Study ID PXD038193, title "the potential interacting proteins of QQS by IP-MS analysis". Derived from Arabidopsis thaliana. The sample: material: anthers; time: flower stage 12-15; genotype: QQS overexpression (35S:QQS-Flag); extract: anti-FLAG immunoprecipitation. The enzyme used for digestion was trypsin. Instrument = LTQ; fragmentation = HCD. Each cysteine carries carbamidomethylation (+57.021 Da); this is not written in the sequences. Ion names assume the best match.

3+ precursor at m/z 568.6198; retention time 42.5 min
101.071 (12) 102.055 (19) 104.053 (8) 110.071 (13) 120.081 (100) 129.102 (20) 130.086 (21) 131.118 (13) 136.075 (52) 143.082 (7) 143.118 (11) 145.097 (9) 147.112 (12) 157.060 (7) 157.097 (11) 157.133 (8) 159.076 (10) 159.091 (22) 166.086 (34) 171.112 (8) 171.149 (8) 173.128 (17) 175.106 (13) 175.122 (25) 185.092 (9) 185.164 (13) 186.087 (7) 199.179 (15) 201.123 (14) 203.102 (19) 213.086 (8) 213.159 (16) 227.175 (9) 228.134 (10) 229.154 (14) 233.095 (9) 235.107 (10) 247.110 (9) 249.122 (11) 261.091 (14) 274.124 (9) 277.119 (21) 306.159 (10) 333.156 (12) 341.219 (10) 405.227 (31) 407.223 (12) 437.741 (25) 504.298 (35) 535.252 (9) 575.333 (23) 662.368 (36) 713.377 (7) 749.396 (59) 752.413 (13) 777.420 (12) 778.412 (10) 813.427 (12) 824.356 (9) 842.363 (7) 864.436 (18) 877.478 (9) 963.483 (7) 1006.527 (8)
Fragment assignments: 175.12 -> y1 +R; 306.16 -> y2 +M; 405.23 -> y3 +V; 504.30 -> y4 +V; 575.33 -> y5 +A; 662.37 -> y6 +S; 749.40 -> y7 +S; 1006.53 -> y10 +GSI; 203.10 -> b2 +TT; 535.25 -> b5 +FGQ; 842.36 -> b8 +YGS; 185.09 -> b2-H2O; 824.36 -> b8-H2O; 175.11 -> a2; 143.12 -> int(AV-CO); 159.08 -> int(SA); 171.11 -> int(AV); 173.13 -> int(SI-CO); 186.09 -> int(GQ); 201.12 -> int(SI); 249.12 -> int(TF); 333.16 -> int(FGQ); 101.07 -> immonium Q; 104.05 -> immonium M; 120.08 -> immonium F; 136.08 -> immonium Y
Possible sequences:
* TTFGQYGSISSAVVMR (0.99)
Monoisotopic mass: 1702.8349 Da | Cleavages seen: 11 of 15 | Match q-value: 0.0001 | Precursor neutral mass: 1702.838 Da | Residues whose order the peaks leave open: F3-Q5, G7-S8